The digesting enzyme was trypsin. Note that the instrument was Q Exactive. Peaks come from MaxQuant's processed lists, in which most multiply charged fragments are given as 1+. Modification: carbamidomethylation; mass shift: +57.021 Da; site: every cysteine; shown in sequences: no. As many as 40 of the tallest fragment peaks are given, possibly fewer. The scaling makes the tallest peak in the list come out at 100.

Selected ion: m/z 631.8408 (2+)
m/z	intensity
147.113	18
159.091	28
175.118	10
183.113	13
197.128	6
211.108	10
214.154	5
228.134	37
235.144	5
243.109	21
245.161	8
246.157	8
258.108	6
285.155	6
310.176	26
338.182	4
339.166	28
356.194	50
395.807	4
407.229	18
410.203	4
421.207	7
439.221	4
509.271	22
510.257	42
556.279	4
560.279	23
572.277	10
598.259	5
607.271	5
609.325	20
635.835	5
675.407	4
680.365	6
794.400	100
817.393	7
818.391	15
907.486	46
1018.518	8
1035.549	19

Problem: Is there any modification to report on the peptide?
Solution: No, none.

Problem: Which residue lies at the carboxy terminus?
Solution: Lysine (K)

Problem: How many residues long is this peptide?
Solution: It has 11 residues.

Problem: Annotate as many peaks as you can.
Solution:
147.113	y1 +K
310.176	y2 +Y
439.221	y3 +E
510.257	y4 +A
609.325	y5 +V
680.365	y6 +A
794.400	y7 +N
907.486	y8 +I
1035.549	y9 +Q
228.134	b2 +LN
356.194	b3 +Q
421.207	y3-H2O
1018.518	y9-NH3
509.271	y9-H2O²⁺
211.108	b2-NH3
338.182	b3-H2O
339.166	b3-NH3
243.109	int(NQ)
285.155	int(NAV)

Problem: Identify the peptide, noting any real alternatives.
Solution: LNQINAVAEYK - confident, 99%

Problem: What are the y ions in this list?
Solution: y1, y2, y3, y4, y5, y6, y7, y8 and y9.

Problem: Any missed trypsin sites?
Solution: It has none.

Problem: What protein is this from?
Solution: Vitellogenin-1 (vit-1, P55155), residues 1209 to 1219; number of other genes with the same peptide: 1.

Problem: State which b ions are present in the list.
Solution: b2 and b3.